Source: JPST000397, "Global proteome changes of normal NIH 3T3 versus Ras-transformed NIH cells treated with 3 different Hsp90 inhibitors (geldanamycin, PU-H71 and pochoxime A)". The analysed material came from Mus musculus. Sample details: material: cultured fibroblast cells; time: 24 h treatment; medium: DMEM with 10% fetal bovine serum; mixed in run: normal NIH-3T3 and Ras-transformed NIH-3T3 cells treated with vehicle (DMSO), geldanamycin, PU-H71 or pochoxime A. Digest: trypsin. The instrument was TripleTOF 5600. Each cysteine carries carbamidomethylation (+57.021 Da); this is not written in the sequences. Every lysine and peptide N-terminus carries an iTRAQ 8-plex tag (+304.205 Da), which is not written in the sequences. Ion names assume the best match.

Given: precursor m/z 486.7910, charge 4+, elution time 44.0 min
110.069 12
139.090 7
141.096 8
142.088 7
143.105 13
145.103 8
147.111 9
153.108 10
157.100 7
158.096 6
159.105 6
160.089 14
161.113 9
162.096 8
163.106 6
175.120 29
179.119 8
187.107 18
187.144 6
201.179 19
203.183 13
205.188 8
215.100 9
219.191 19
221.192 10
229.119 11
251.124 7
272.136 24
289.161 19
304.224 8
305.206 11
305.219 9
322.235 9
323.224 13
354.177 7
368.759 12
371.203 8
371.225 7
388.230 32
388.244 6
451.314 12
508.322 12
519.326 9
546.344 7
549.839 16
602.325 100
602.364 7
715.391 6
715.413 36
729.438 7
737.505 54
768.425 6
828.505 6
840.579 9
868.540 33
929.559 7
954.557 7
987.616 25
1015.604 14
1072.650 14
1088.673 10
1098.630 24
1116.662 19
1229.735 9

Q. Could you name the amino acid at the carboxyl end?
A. The residue is arginine (R).

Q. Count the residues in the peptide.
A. A total of 11 residues.

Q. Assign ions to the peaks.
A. 158.096: y(1)-NH3; 175.120: y(1); 229.119: LD internal; 272.136: y(2)-NH3; 289.161: y(2); 371.203: y(3)-NH3; 388.230: y(3); 508.322: b(3)++; 549.839: b(4)-H2O++; 602.325: y(5); 715.413: y(6); 729.438: b(7)++; 737.505: b(1); 828.505: y(7); 868.540: b(2); 929.559: y(8); 987.616: a(3); 1015.604: b(3); 1088.673: a(4); 1116.662: b(4); 1229.735: b(5)

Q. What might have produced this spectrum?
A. KMFTLLDVVNR 0.99

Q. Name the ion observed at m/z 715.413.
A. m/z 715.413: y(6), the last 6 residues (LDVVNR), charge 1+.

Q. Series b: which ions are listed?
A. b1, b2, b3, b4, b5 and b7.

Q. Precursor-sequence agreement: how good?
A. The deviation from the calculated m/z of 486.7945 is -7.1 ppm.